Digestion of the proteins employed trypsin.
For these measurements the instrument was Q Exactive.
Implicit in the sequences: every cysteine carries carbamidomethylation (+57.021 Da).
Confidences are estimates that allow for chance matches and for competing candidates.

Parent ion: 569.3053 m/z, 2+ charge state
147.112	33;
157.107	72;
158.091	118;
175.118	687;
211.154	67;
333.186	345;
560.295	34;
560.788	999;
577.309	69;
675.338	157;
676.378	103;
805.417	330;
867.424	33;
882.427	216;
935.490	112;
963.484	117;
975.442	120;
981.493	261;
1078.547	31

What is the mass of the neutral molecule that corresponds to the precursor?
Multiplying (m/z − 1.00728) by 2 gives a neutral mass of 1136.596 Da.

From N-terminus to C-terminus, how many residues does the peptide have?
10 amino acid residues.

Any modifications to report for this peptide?
No, none to report.

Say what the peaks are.
| m/z | ion |
|---|---|
| 175.12 | y1+ +R |
| 333.19 | y3+ +SA |
| 882.43 | y8+ |
| 981.49 | y9+ +V |
| 577.31 | b5+ |
| 676.38 | b6+ +V |
| 805.42 | b7+ +E |
| 963.48 | b9+ +SA |
| 157.11 | y1-H2O+ |
| 158.09 | y1-NH3+ |
| 935.49 | a9+ |
| 560.30 | parent-H2O++ |
| 560.79 | parent-NH3++ |

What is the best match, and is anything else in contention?
RVSYAVESAR
Estimated confidence: 0.99